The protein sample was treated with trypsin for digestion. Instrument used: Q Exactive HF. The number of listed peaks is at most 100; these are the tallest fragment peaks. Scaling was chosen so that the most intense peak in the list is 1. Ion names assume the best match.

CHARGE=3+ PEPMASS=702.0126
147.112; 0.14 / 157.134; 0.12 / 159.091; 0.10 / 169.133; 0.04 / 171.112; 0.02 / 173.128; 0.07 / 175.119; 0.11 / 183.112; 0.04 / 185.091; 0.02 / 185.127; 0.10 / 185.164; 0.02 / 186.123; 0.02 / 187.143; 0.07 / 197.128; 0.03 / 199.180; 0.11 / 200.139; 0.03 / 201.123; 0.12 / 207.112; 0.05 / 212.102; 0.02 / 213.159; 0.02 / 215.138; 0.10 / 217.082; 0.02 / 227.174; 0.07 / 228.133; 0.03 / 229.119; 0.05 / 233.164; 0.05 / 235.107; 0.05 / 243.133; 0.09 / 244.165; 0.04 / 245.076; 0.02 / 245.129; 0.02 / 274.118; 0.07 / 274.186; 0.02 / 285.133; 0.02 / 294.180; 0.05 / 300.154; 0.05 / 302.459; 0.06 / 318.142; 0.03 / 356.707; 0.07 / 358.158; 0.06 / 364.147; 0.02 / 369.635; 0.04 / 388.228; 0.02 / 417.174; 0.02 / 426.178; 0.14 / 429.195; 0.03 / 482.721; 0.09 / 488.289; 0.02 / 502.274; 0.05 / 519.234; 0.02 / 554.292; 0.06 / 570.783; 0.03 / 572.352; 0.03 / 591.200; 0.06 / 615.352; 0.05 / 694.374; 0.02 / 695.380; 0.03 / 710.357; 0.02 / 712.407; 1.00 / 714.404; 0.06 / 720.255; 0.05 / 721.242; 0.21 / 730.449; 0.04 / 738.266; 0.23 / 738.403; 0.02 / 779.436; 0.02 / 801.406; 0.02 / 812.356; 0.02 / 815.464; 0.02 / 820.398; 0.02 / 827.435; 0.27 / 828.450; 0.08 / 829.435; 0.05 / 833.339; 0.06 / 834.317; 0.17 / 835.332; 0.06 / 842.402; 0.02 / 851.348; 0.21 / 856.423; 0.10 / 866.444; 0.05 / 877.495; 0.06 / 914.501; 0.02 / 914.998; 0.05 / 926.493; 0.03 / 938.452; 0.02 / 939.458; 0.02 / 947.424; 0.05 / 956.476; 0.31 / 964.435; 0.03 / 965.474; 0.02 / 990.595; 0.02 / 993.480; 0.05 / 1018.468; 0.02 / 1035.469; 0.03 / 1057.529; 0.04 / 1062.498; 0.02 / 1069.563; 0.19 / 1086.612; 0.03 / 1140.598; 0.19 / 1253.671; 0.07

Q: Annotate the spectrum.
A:
175.119 y1 +R
274.186 y2 +V
388.228 y3 +N
615.352 y5 +NL
712.407 y6 +P
356.707 y6++
827.435 y7 +D
956.476 y8 +E
1069.563 y9 +L
1140.598 y10 +A
1253.671 y11 +I
591.200 b5
738.266 b6 +F
851.348 b7 +L
964.435 b8 +I
1035.469 b9 +A
695.380 y6-NH3
939.458 y8-NH3
720.255 b6-H2O
721.242 b6-NH3
833.339 b7-H2O
834.317 b7-NH3
157.134 int. IA-CO
185.127 int. IA
199.180 int. LI-CO
200.139 int. NL-CO
212.102 int. PN
215.138 int. LE-CO
217.082 int. ED-CO
227.174 int. LI
228.133 int. NL
243.133 int. LE
245.076 int. ED
358.158 int. LED
429.195 int. ALED

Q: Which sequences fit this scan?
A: QC[+57.0215]MGNFLIALEDPNLNVR
Probability correct: 99%
Could also be: none